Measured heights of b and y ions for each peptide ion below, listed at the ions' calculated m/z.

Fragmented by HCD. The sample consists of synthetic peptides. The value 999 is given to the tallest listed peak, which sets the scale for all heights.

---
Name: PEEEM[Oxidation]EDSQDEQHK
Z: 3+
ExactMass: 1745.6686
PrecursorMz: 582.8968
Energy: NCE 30
peak_mz: [147.11,227.10,271.14,284.17,328.65,356.15,412.23,436.20,485.19,493.71,541.27,631.75,632.22,656.30,696.27,760.79,784.36,825.32,871.39,876.29,986.42,1115.46]
RelativeIntensity: [172,528,87,265,115,235,110,555,437,82,214,135,402,999,125,337,280,377,472,471,206,112]
ion: ["y1","b2","y4^2","y2","y5^2","b3","y3","y7^2","b4","y8^2","y4","y10^2","b5","y5","y11^2","y12^2","y6","y13^2","y7","b7","y8","y9"]

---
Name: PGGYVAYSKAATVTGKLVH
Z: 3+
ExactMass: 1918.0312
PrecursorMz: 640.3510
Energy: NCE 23
peak_mz: [155.08,156.08,212.10,255.15,368.23,375.17,377.23,427.76,463.28,474.23,497.75,498.80,533.27,545.27,553.35,562.84,583.80,606.36,633.33,654.39,683.85,687.89,708.34,723.41,753.46,772.94,776.41,832.95,854.51,882.49,882.99,911.50,925.55,996.58]
RelativeIntensity: [126,999,112,107,37,371,50,48,45,301,88,81,100,213,169,42,48,112,77,354,57,250,213,560,125,421,87,108,168,519,640,477,108,66]
ion: ["b2","y1","b3","y2","y3","b4","y7^2","y8^2","y9^2","b5","b10^2","y10^2","b11^2","b6","y5","y11^2","b12^2","y12^2","b13^2","y6","b14^2","y13^2","b7","y14^2","y7","y15^2","b16^2","b17^2","y8","b18^2","y17^2","y18^2","y9","y10"]

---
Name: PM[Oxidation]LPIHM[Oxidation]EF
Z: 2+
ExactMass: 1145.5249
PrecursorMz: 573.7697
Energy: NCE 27
peak_mz: [166.09,245.10,295.13,353.19,358.18,426.71,442.16,455.23,491.23,568.32,579.22,705.38,789.36,852.41,902.44,981.45,1049.48]
RelativeIntensity: [645,999,66,340,577,554,272,86,683,205,385,304,885,72,578,139,223]
ion: ["y1","b2","y2","b6^2","b3","b7^2","y3","b4","b8^2","b5","y4","b6","y6","b7","y7","b8","y8"]

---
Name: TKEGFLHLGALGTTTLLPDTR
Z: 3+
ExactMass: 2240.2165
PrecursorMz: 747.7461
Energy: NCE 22
peak_mz: [175.12,230.15,276.17,301.17,359.19,391.19,407.22,408.23,458.76,463.76,488.25,492.27,509.28,527.79,563.28,584.33,594.34,601.33,612.84,658.36,663.36,676.37,713.89,714.41,714.91,764.41,783.44,813.43,815.46,820.95,839.98,877.50,916.51,926.51,942.02,983.53,983.54,1006.54,1017.56,1054.57,1074.58,1167.65,1187.66,1224.67,1315.72]
RelativeIntensity: [32,223,641,38,64,20,40,19,32,89,999,22,17,156,22,437,18,552,185,23,334,56,392,661,125,311,66,72,369,512,37,697,207,52,101,275,275,296,86,32,219,44,43,26,25]
ion: ["y1","b2","y2","y5^2","b3","y3","b7^2","y7^2","y8^2","b8^2","y4","b9^2","y9^2","b10^2","b5","b11^2","y11^2","y5","b12^2","y13^2","b13^2","b6","b14^2","y6","y14^2","b15^2","y15^2","b7","y7","b16^2","y16^2","b17^2","y8","b8","y18^2","b9","b19^2","y19^2","y9","b10","y10","b11","y11","b12","y13"]

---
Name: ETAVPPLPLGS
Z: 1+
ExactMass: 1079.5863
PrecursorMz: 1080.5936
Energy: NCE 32
peak_mz: [163.07,231.10,276.16,302.13,373.21,401.20,486.29,498.26,583.34,595.31,680.40,708.39,779.47,805.45,918.53,975.55]
RelativeIntensity: [1,4,8,34,190,8,21,5,41,4,999,40,9,2,2,2]
ion: ["y2","b2","y3","b3","y4","b4","y5","b5","y6","b6","y7","b7","y8","b8","b9","b10"]

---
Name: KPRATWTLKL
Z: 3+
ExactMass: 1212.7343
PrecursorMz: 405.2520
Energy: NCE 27
peak_mz: [132.10,187.14,237.67,260.20,277.67,370.71,373.28,421.24,474.33,477.78,494.80,541.83,543.33,554.34,660.41,740.42,841.47,954.55]
RelativeIntensity: [263,11,10,297,10,29,51,105,61,131,12,80,999,11,20,29,74,169]
ion: ["y1","y3^2","y4^2","y2","b5^2","b6^2","y3","b7^2","y4","b8^2","y8^2","b9^2","y9^2","b5","y5","b6","b7","b8"]

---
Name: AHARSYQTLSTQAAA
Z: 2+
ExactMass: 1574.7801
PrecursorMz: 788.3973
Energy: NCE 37
peak_mz: [161.09,209.10,280.14,407.70,458.23,514.77,558.28,686.34,708.35,814.40,915.44,1028.53,1115.56,1216.61,1367.69]
RelativeIntensity: [147,284,74,330,999,327,252,92,82,294,383,377,130,154,70]
ion: ["y2","b2","b3","b7^2","b8^2","b9^2","b10^2","b6","b13^2","b7","b8","b9","b10","b11","y13"]

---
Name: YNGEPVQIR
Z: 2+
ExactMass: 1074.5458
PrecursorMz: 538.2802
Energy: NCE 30
peak_mz: [175.12,278.11,288.20,306.70,335.14,416.26,464.18,515.33,612.38,741.43,798.45,912.49]
RelativeIntensity: [39,186,28,96,106,50,42,29,999,60,462,111]
ion: ["y1","b2","y2","y5^2","b3","y3","b4","y4","y5","y6","y7","y8"]

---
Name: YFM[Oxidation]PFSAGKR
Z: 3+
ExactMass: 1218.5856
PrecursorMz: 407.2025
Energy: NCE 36
peak_mz: [175.12,180.62,216.14,259.66,303.21,311.14,333.19,360.24,381.72,431.27,458.17,518.30,665.37,762.43]
RelativeIntensity: [525,16,23,13,45,107,61,296,197,306,154,999,598,904]
ion: ["y1","y3^2","y4^2","y5^2","y2","b2","y6^2","y3","y7^2","y4","b3","y5","y6","y7"]